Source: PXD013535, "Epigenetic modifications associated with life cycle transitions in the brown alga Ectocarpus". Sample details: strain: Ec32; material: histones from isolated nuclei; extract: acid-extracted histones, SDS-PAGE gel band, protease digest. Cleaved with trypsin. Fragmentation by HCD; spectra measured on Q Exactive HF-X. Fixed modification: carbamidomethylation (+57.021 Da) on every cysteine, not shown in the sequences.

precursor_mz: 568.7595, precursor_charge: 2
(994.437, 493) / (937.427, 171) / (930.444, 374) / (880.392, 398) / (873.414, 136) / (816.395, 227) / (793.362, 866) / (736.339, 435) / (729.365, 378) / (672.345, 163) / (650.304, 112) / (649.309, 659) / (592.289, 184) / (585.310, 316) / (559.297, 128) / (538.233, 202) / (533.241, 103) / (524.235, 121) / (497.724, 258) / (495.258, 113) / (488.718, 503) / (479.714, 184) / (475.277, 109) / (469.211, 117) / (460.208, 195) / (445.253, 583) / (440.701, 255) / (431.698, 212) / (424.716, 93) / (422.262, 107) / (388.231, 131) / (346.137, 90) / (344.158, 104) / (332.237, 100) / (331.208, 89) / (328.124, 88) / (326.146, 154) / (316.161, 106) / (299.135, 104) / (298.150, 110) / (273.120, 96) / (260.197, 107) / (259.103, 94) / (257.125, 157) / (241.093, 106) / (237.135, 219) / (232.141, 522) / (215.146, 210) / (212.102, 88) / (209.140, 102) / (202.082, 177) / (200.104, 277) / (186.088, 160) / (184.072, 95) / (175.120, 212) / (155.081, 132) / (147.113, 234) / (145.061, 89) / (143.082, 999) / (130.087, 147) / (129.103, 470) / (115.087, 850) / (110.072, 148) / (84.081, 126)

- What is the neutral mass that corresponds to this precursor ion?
  The value is 1135.504 Da, the product of (m/z − 1.00728) and 2.

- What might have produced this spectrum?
  AAGGSGSGM[+15.9949]GGVGR 0.99

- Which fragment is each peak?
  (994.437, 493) y12 / (937.427, 171) y11 / (930.444, 374) y12-CH4SO / (880.392, 398) y10 / (873.414, 136) y11-CH4SO / (816.395, 227) y10-CH4SO / (793.362, 866) y9 / (736.339, 435) y8 / (729.365, 378) y9-CH4SO / (672.345, 163) y8-CH4SO / (650.304, 112) ? / (649.309, 659) y7 / (592.289, 184) y6 / (585.310, 316) y7-CH4SO / (559.297, 128) ? / (538.233, 202) ? / (533.241, 103) y13++ / (524.235, 121) y13-H2O++ / (497.724, 258) y12++ / (495.258, 113) ? / (488.718, 503) y12-H2O++ / (479.714, 184) ? / (475.277, 109) ? / (469.211, 117) y11++ / (460.208, 195) y11-H2O++ / (445.253, 583) y5 / (440.701, 255) y10++ / (431.698, 212) y10-H2O++ / (424.716, 93) ? / (422.262, 107) ? / (388.231, 131) y4 / (346.137, 90) ? / (344.158, 104) b5 / (332.237, 100) ? / (331.208, 89) y3 / (328.124, 88) ? / (326.146, 154) b5-H2O / (316.161, 106) a5 / (299.135, 104) ? / (298.150, 110) ? / (273.120, 96) internal AGGS / (260.197, 107) ? / (259.103, 94) internal GGSG / (257.125, 157) b4 / (241.093, 106) ? / (237.135, 219) ? / (232.141, 522) y2 / (215.146, 210) ? / (212.102, 88) ? / (209.140, 102) ? / (202.082, 177) internal GGS / (200.104, 277) b3 / (186.088, 160) internal AGG / (184.072, 95) internal GGS-H2O / (175.120, 212) y1 / (155.081, 132) ? / (147.113, 234) ? / (145.061, 89) internal GS / (143.082, 999) b2 / (130.087, 147) ? / (129.103, 470) ? / (115.087, 850) a2 / (110.072, 148) ? / (84.081, 126) ?

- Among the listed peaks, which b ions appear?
  b2, b3, b4 and b5.

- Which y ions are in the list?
  y1, y2, y3, y4, y5, y6, y7, y8, y9, y10, y11, y12 and y13.

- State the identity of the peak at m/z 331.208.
  m/z 331.208: y3, the last 3 residues (VGR), charge 1+.